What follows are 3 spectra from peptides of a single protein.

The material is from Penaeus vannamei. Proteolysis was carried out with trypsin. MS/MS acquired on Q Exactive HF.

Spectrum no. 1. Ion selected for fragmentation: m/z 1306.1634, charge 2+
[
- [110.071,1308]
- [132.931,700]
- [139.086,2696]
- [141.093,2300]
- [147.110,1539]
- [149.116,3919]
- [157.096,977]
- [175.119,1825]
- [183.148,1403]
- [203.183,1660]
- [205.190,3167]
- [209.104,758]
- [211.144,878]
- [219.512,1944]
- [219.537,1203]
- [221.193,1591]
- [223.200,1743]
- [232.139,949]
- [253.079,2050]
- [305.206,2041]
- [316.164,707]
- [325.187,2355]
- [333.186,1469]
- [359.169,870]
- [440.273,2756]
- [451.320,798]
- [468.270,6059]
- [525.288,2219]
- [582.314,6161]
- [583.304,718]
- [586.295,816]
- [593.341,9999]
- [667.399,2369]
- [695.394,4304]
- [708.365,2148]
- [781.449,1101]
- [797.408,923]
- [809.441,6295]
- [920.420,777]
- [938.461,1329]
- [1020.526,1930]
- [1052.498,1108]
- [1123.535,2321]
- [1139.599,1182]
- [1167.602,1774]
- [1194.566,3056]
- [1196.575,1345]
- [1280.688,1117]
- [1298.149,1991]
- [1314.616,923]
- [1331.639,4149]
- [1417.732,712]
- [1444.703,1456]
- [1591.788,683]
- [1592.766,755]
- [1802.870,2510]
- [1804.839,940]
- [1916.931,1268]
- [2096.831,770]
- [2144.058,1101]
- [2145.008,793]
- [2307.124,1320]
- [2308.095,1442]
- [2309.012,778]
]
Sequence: [iTRAQ8plex]-YGGINPNFIHAANTEDFLTGR
ID confidence: very high, 99%
What each peak is:
593.34,y5
809.44,b5
582.31,b3
468.27,b1
695.39,b4
1331.64,y12
1194.57,y11
440.27,a1
1802.87,y16
325.19,int INP
1123.54,y10
525.29,b2
708.37,y6
1020.53,b7
175.12,y1
1167.60,b8
333.19,y3
1444.70,y13
938.46,y8
110.07,imm H
1916.93,y17
1280.69,b9
1052.50,y9
781.45,a5
2144.06,y20
232.14,y2
1314.62,y12-NH3
359.17,int PNF
209.10,int HA
1417.73,b10
316.16,y3-NH3
1591.79,y14

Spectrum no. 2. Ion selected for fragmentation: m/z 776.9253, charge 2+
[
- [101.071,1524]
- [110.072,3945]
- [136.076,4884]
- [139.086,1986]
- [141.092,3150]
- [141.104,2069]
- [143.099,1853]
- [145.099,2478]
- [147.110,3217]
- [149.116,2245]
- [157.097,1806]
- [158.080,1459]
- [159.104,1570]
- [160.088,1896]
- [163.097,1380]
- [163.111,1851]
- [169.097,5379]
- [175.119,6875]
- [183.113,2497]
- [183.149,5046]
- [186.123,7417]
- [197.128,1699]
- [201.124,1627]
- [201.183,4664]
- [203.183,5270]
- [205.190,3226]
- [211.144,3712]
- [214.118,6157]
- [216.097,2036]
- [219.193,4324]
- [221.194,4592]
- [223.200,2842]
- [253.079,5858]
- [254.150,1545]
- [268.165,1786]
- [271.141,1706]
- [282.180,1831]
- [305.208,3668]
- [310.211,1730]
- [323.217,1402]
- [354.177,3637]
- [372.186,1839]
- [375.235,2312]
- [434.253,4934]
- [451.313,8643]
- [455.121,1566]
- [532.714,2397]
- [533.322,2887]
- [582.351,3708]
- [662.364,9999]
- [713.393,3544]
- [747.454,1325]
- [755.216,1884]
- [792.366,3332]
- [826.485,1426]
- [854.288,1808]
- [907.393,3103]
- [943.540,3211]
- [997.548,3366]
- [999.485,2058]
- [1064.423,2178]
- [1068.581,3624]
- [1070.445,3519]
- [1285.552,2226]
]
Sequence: NVGTIAGNLMMK[iTRAQ8plex]
ID confidence: very high, 99%
What each peak is:
451.31,y1
186.12,a2
214.12,b2
582.35,y2
354.18,b4-H2O
1068.58,y7
713.39,y3
997.55,y6
372.19,b4
271.14,b3
826.49,y4

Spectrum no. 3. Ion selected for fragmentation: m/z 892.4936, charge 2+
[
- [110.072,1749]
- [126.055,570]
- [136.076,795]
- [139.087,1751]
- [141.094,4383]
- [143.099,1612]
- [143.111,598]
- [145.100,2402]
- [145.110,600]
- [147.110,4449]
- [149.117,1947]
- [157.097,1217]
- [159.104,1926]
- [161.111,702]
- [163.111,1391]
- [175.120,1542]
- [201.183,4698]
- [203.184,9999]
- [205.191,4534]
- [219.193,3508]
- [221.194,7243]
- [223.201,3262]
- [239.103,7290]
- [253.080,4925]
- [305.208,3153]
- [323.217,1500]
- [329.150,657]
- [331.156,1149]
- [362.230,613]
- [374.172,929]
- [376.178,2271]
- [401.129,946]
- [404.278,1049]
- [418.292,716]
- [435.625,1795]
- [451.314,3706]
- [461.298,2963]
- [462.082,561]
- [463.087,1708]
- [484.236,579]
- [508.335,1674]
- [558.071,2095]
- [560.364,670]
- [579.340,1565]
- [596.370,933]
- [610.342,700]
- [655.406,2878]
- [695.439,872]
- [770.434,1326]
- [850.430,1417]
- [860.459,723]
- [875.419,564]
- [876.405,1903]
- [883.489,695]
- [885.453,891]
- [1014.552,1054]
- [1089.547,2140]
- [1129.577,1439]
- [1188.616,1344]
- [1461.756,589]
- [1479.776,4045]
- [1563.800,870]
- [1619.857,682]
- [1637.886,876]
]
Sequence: YK[iTRAQ8plex]VGFDDFGK[iTRAQ8plex]
ID confidence: very high, 99%
What each peak is:
451.31,y1
655.41,y3
1089.55,y7
508.34,y2
579.34,b2-NH3
1129.58,b7
1188.62,y8
770.43,y4
1014.55,b6
596.37,b2
885.45,y5
695.44,b3
136.08,imm Y
883.49,precursor-H2O 2+

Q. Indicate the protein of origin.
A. Xanthine dehydrogenase (C7M84_013571, A0A3R7NW33).

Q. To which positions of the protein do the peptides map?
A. NVGTIAGNLMMK (338-349), YGGINPNFIHAANTEDFLTGR (452-472), YKVGFDDFGK (798-807).

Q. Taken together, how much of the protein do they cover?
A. In residues: 43 of 1260, or 3%.